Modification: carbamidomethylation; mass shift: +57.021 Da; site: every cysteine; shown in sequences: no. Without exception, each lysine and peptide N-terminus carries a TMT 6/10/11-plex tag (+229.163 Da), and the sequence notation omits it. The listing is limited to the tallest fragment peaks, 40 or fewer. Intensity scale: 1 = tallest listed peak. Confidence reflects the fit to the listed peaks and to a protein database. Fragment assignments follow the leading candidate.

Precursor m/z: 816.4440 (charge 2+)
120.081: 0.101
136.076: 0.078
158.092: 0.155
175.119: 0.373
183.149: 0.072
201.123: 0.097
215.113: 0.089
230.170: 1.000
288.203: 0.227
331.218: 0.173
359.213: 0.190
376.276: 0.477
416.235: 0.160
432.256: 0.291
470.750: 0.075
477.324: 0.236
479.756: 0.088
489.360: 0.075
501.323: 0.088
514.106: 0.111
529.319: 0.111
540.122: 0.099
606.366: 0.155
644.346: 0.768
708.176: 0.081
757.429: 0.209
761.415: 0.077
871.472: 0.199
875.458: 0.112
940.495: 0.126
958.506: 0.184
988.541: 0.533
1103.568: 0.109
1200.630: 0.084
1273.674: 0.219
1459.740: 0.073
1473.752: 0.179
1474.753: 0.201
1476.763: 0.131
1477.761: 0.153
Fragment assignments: y1-17 158.092, y1 175.119, internal-SL 201.123, y2-17 215.113, intact tag 230.170, a1 331.218, b1 359.213, b2 416.235, y4 432.256, a3 501.323, b3 529.319, b4 644.346, b5 757.429, y7 761.415, b6 871.472, y8 875.458, b7-18 940.495, b7 958.506, y9 988.541, y10 1103.568, b9 1200.630, y12 1273.674
Best hit: EGLDINSLESLGR
Confidence: 99%
Next best: none
Theoretical neutral mass: 1630.8729 Da | Precursor mass error: +0.3 ppm | From protein: Calsyntenin-2 (Clstn2, Q8VDA1) | Location: 545-557 | Species: Rattus norvegicus | Order taken from the database: L8-E9, S10-G12

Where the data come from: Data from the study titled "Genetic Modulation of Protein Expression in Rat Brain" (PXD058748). Source species: Rattus norvegicus. Experimental condition: material: whole brain. Peptides were produced with trypsin as the protease. Instrument: Orbitrap Fusion, HCD.